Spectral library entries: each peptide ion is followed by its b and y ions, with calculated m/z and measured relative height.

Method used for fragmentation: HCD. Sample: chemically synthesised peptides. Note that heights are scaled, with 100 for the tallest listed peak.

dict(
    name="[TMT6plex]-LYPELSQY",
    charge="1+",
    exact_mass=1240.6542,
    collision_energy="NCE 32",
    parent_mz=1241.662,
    peaks=[(310.140,3,"y2"),(343.254,99,"b1"),(397.172,2,"y3"),(506.318,100,"b2"),(510.256,2,"y4"),(603.370,3,"b3"),(732.413,42,"b4"),(736.351,12,"y6"),(845.497,16,"b5"),(899.415,4,"y7"),(932.529,10,"b6"),(1060.588,4,"b7")]
)

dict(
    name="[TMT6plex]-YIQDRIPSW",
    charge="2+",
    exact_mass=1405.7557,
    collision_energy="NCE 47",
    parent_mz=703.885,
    peaks=[(205.097,21,"y1"),(292.129,38,"y2"),(389.182,20,"y3"),(393.234,100,"b1"),(451.230,5,"y7^2+"),(453.256,19,"b5^2+"),(506.318,70,"b2"),(634.376,35,"b3"),(658.367,20,"y5"),(749.403,83,"b4"),(773.394,3,"y6"),(901.453,5,"y7"),(1014.537,5,"y8")]
)

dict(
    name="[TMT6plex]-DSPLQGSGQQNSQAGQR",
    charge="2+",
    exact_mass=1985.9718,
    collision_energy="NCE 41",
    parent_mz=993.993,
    peaks=[(175.119,32,"y1"),(303.178,3,"y2"),(345.197,100,"b1"),(360.199,13,"y3"),(431.236,16,"y4"),(432.229,56,"b2"),(529.282,10,"b3"),(559.295,8,"y5"),(642.366,34,"b4"),(646.327,13,"y6"),(760.370,12,"y7"),(770.425,27,"b5"),(778.382,1,"y15^2+"),(827.446,12,"b6"),(888.428,9,"y8"),(914.478,8,"b7"),(971.500,8,"b8"),(1016.487,4,"y9"),(1073.508,15,"y10"),(1099.558,7,"b9"),(1160.540,10,"y11"),(1217.562,32,"y12"),(1345.620,12,"y13"),(1428.692,2,"b12"),(1458.704,5,"y14"),(1555.757,14,"y15"),(1556.750,8,"b13"),(1642.789,17,"y16")]
)

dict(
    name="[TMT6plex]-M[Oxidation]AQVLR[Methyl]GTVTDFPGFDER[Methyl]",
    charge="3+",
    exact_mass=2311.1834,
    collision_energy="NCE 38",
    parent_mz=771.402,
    peaks=[(189.135,25,"y1"),(318.177,100,"y2"),(367.677,3,"y6^2+"),(377.206,1,"b1"),(433.204,1,"y3"),(558.823,1,"b8^2+"),(576.301,2,"b3"),(637.294,3,"y5"),(675.370,4,"b4"),(716.395,10,"b11^2+"),(734.347,10,"y6"),(788.454,2,"b5"),(789.929,2,"b12^2+"),(881.415,19,"y7"),(932.981,2,"y16^2+"),(968.500,7,"y17^2+"),(996.442,3,"y8"),(998.014,1,"b16^2+"),(1097.490,4,"y9"),(1196.558,1,"y10"),(1354.627,3,"y12")]
)

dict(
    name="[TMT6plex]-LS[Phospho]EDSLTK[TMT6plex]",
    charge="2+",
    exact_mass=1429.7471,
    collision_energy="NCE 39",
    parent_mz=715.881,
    peaks=[(343.254,62,"b1"),(376.276,100,"y1"),(477.323,54,"y2"),(590.407,18,"y3"),(677.440,78,"y4"),(792.466,19,"y5"),(921.509,13,"y6")]
)

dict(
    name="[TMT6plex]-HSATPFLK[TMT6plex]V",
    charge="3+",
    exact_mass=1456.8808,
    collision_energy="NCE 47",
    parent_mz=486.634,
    peaks=[(118.086,5,"y1"),(184.118,26,"b1^2+"),(227.634,48,"b2^2+"),(263.153,10,"b3^2+"),(313.677,3,"b4^2+"),(367.229,100,"b1"),(454.261,73,"b2"),(475.344,85,"y2"),(525.298,54,"b3"),(588.428,43,"y3"),(626.346,23,"b4"),(735.497,22,"y4"),(832.549,7,"y5")]
)

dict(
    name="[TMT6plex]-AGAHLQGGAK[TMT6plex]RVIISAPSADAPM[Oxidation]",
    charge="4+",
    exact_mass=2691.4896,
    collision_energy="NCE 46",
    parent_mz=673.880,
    peaks=[(166.053,45,"y1"),(263.106,100,"y2"),(283.666,10,"b4^2+"),(301.207,6,"b1"),(334.143,3,"y3"),(340.208,2,"b5^2+"),(358.229,8,"b2"),(404.237,3,"b6^2+"),(429.266,20,"b3"),(432.748,1,"b7^2+"),(502.640,3,"b11^3+"),(535.663,2,"b12^3+"),(566.325,16,"b4"),(573.358,6,"b13^3+"),(611.053,4,"b14^3+"),(640.063,8,"b15^3+"),(663.742,5,"b16^3+"),(675.406,3,"b10^2+"),(679.409,5,"b5"),(696.093,2,"b17^3+"),(725.104,2,"b18^3+"),(753.457,2,"b11^2+"),(787.125,3,"b20^3+"),(802.991,2,"b12^2+"),(807.467,3,"b6"),(859.533,2,"b13^2+"),(916.075,2,"b14^2+"),(959.591,2,"b15^2+")]
)

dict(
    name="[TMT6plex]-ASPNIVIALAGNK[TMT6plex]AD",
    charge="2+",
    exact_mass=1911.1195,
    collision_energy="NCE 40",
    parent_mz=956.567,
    peaks=[(301.207,82,"b1"),(388.239,100,"b2"),(562.340,18,"y3"),(599.335,62,"b4"),(676.383,12,"y4"),(712.419,61,"b5"),(733.404,36,"y5"),(804.441,35,"y6"),(811.488,56,"b6"),(854.530,6,"b13^2+"),(917.525,19,"y7"),(924.572,29,"b7"),(988.562,30,"y8"),(995.609,24,"b8"),(1101.646,18,"y9"),(1108.693,10,"b9"),(1179.730,6,"b10"),(1200.715,11,"y10"),(1313.799,2,"y11"),(1350.794,2,"b12"),(1427.842,2,"y12"),(1524.895,4,"y13")]
)

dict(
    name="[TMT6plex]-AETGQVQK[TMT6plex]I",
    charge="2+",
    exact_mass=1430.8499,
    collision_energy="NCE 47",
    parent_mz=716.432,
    peaks=[(301.207,98,"b1"),(430.250,100,"b2"),(489.360,36,"y2"),(531.298,33,"b3"),(588.319,43,"b4"),(617.418,24,"y3"),(716.378,81,"b5"),(716.487,5,"y4"),(815.446,19,"b6"),(844.545,5,"y5"),(901.567,5,"y6"),(943.505,6,"b7")]
)

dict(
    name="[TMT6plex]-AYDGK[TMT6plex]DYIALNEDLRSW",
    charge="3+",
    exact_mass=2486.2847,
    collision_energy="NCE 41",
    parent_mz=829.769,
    peaks=[(205.097,16,"y1"),(292.129,24,"y2"),(301.207,44,"b1"),(448.230,8,"y3"),(464.271,11,"b2"),(497.292,4,"b5^2+"),(554.806,82,"b6^2+"),(561.314,100,"y4"),(579.298,47,"b3"),(636.337,31,"b7^2+"),(676.341,7,"y5"),(692.879,21,"b8^2+"),(728.398,21,"b9^2+"),(784.940,5,"b10^2+"),(805.384,2,"y6"),(841.961,4,"b11^2+"),(906.483,1,"b12^2+"),(919.427,4,"y7"),(955.004,4,"y14^2+"),(963.996,7,"b13^2+"),(1032.511,4,"y8"),(1103.548,7,"y9"),(1108.604,2,"b6"),(1216.632,2,"y10"),(1379.695,2,"y11")]
)

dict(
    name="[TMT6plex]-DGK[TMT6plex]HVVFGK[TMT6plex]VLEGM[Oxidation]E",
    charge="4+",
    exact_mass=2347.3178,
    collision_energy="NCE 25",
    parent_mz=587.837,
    peaks=[(148.060,19,"y1"),(295.096,14,"y2"),(299.517,2,"b4^3+"),(332.539,7,"b5^3+"),(345.197,1,"b1"),(352.117,22,"y3"),(365.562,16,"b6^3+"),(414.585,3,"b7^3+"),(448.771,9,"b4^2+"),(481.160,10,"y4"),(498.306,10,"b5^2+"),(547.840,11,"b6^2+"),(552.678,22,"b9^3+"),(554.299,2,"y8^2+"),(585.701,55,"b10^3+"),(594.244,9,"y5"),(621.374,3,"b7^2+"),(623.396,79,"b11^3+"),(627.834,3,"y9^2+"),(666.410,100,"b12^3+"),(677.368,2,"y10^2+"),(685.417,53,"b13^3+"),(693.312,3,"y6"),(734.429,34,"b14^3+"),(1107.592,1,"y8"),(1254.660,2,"y9")]
)